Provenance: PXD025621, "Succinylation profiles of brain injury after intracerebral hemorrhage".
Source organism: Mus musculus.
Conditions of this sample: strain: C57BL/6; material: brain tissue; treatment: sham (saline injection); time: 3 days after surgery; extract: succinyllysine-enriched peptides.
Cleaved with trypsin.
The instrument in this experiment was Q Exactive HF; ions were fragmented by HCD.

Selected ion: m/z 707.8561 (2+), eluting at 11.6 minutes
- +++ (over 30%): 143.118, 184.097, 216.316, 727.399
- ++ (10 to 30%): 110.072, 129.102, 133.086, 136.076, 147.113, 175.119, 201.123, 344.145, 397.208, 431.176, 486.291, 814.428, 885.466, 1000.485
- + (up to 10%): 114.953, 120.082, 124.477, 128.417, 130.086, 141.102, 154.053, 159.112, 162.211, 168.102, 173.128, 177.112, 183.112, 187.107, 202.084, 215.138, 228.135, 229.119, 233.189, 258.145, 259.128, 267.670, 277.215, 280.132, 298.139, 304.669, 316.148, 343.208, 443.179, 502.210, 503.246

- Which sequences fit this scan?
  VSK(succ)DASPGSPLEK, probability 0.99

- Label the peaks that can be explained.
  - y1-H2O, 129.102
- y1-NH3, 130.086
- y1, 147.113
- a2, 159.112
- b2, 187.107
- y2-H2O, 258.145
- y2-NH3, 259.128
- b3-H2O, 397.208
- internal-SK(succ)D, 431.176
- y4, 486.291
- internal-SK(succ)DA, 502.210
- y7, 727.399
- y8, 814.428
- y9, 885.466
- y10, 1000.485

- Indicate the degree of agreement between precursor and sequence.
  With a calculated m/z of 707.8566, the error comes to -0.8 ppm.

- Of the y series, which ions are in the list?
  y1, y4, y7, y8, y9 and y10.

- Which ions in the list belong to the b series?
  b2.